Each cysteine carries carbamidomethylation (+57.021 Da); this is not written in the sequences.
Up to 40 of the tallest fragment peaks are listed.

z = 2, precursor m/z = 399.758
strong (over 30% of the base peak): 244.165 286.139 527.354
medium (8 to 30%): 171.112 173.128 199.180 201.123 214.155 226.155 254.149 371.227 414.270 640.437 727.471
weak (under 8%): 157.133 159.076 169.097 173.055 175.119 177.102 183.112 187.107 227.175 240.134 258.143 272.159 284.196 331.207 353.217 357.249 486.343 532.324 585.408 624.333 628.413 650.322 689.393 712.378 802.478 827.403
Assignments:
mz,ion
244.165,y2 +PK
357.249,y3 +L
414.270,y4 +G
527.354,y5 +I
640.437,y6 +I
727.471,y7 +S
159.076,b2 +AS
272.159,b3 +I
226.155,y2-H2O
254.149,b3-H2O
284.196,int(IIG)
371.227,int(SIIG)
Best candidate: ASIIGLPK
Probability: 99%
Molecular formula: C37H67N9O10
Calculated mass: 797.5011 Da
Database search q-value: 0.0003
Measured neutral mass: 797.501 Da
Stretches of unproven order: P7-K8

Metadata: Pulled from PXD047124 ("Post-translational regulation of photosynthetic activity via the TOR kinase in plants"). The sample was sourced from Nicotiana benthamiana. Conditions of this sample: material: leaf; treatment: biotin labelling; extract: streptavidin enrichment of biotinylated proteins. Proteolysis was carried out with trypsin. Instrument used: Q Exactive. Fragmentation used: HCD.